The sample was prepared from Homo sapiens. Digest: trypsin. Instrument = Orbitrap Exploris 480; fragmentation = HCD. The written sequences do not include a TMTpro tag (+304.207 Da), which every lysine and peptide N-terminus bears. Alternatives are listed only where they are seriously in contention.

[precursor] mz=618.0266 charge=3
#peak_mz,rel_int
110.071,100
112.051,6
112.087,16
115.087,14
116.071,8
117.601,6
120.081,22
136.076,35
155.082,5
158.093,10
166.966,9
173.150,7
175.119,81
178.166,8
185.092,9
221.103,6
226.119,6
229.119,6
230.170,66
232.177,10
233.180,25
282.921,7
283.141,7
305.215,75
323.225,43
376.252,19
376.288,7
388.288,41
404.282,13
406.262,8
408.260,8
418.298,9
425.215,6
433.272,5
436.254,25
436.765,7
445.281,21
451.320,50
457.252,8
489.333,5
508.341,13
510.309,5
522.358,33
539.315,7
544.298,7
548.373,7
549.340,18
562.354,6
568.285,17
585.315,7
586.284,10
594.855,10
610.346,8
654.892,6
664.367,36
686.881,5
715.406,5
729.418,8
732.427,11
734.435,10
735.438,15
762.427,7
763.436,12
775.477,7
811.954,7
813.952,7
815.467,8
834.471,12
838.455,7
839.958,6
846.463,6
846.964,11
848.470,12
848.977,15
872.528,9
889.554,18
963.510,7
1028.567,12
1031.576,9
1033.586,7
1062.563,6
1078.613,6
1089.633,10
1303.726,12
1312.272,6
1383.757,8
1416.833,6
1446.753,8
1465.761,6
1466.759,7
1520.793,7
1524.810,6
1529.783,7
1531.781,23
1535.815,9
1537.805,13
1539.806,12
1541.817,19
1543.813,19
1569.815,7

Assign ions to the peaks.
112.087 is immonium R-NH3; 305.215 is whole tag; 408.260 is a1; 436.254 is b1; 436.765 is y5-NH3++; 445.281 is y5++; 451.320 is y1; 549.340 is b2; 594.855 is y8++; 664.367 is b3; 735.438 is a4; 763.436 is b4; 775.477 is y4-NH3; 834.471 is b5; 872.528 is y5-NH3; 889.554 is y5; 963.510 is b6; 1089.633 is y7; 1303.726 is y9

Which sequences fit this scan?
MIDVAEPGQRK
Match probability: 99%

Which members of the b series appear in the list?
b1, b2, b3, b4, b5 and b6.

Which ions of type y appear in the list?
y1, y5, y7, y8 and y9.

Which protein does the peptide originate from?
Pumilio homolog 1 (PUM1, Q14671), residues 1128 to 1138.